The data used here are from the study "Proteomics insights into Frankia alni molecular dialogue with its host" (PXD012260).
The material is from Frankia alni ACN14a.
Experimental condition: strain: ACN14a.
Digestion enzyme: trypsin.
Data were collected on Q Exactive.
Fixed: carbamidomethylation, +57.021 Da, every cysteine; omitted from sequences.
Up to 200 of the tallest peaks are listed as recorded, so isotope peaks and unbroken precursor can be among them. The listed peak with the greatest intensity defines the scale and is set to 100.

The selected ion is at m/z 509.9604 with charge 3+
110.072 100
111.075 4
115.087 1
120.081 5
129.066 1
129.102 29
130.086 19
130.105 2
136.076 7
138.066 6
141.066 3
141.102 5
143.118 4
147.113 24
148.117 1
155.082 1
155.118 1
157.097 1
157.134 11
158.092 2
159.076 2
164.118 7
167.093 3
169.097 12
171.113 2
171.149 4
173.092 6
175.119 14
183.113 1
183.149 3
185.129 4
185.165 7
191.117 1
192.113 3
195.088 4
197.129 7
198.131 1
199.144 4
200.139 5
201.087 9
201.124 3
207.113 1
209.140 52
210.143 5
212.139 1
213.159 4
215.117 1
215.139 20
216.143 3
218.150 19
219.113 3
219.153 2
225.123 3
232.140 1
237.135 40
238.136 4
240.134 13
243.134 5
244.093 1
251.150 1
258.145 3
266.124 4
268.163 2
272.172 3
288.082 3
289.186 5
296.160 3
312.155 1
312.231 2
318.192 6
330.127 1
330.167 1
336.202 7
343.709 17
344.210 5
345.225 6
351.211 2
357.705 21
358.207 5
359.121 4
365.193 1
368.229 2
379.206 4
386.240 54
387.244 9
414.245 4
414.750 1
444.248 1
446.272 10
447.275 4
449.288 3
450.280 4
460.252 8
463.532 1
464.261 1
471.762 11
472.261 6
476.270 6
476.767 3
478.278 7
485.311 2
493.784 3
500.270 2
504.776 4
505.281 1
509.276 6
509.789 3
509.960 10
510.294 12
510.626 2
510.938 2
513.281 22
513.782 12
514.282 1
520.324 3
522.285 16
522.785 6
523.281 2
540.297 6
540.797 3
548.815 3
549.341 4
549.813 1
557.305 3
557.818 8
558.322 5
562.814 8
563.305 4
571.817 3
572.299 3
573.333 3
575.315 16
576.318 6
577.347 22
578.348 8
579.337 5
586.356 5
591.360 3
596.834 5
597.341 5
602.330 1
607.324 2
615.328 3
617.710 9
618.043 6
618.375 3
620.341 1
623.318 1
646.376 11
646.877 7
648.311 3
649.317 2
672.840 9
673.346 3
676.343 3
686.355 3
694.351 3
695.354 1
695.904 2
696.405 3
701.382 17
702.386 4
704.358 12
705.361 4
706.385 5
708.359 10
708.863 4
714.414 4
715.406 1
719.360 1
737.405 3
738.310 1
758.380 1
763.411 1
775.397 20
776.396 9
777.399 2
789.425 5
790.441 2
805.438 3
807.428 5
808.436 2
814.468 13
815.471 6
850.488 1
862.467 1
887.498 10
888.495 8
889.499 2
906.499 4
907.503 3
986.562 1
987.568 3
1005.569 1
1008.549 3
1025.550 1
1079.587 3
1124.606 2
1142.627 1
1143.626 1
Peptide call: HVVLAGHLDTVPAAK
Assignment confidence: 99%
PTMs: none | Calculated monoisotopic mass: 1526.8569 Da | Precursor error: +1.6 ppm | Bond coverage: 14 of 14 | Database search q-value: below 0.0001 | Source protein: Succinyl-diaminopimelate desuccinylase (dapE-like, Q0RGT7) | Organism: Frankia alni
Labelled peaks: 110.07 = imm. H | 111.08 = imm. H 13C | 129.07 = int(AG) | 129.10 = y1-H2O | 130.09 = y1-NH3 | 130.11 = y1-H2O 13C | 141.10 = int(PA-CO) | 147.11 = y1 | 148.12 = y1 13C | 157.13 = int(LA-CO) | 167.09 = int(GH-CO) | 169.10 = int(PA) | 171.15 = int(VV-CO) | 185.13 = int(LA) | 185.17 = int(VL-CO) | 195.09 = int(GH) | 197.13 = int(VP) | 198.13 = int(VP) 13C | 199.14 = int(VV) | 200.14 = y2-H2O | 201.12 = y2-NH3 | 209.14 = a2 | 210.14 = a2 13C | 213.16 = int(VL) | 218.15 = y2 | 219.15 = y2 13C | 237.14 = b2 | 238.14 = b2 13C | 240.13 = int(PAA) | 251.15 = int(HL) | 266.12 = int(AGH) | 268.16 = int(VPA) | 289.19 = y3 | 312.16 = int(LDT-H2O) | 318.19 = b3-H2O | 330.17 = int(LDT) | 336.20 = b3 | 357.71 = b7 2+ | 358.21 = b7 2+ 13C | 368.23 = y4-H2O | 379.21 = int(LAGH) | 386.24 = y4 | 387.24 = y4 13C | 414.25 = b8 2+ | 414.75 = b8 2+ 13C | 449.29 = b4 | 471.76 = b9 2+ | 472.26 = b9 2+ 13C | 476.27 = y9 2+ | 485.31 = y5 | 504.78 = y10 2+ | 505.28 = y10 2+ 13C | 509.96 = precursor 3+ | 510.29 = precursor 3+ 13C | 510.63 = precursor 3+ 13C2 | 513.28 = b10-H2O 2+ | 513.78 = b10-H2O 2+ 13C | 514.28 = b10-H2O 2+ 13C2 | 520.32 = b5 | 522.29 = b10 2+ | 522.79 = b10 2+ 13C | 540.30 = y11 2+ | 540.80 = y11 2+ 13C | 562.81 = b11-H2O 2+ | 571.82 = b11 2+ | 577.35 = b6 | 578.35 = b6 13C | 586.36 = y6 | 596.83 = y12 2+ | 597.34 = y12 2+ 13C | 620.34 = b12 2+ | 646.38 = y13 2+ | 646.88 = y13 2+ 13C | 695.90 = y14 2+ | 696.41 = y14 2+ 13C | 701.38 = y7 | 702.39 = y7 13C | 714.41 = b7 | 814.47 = y8 | 815.47 = y8 13C | 1008.55 = y10 | 1025.55 = b10-H2O | 1079.59 = y11 | 1142.63 = b11 | 1143.63 = b11 13C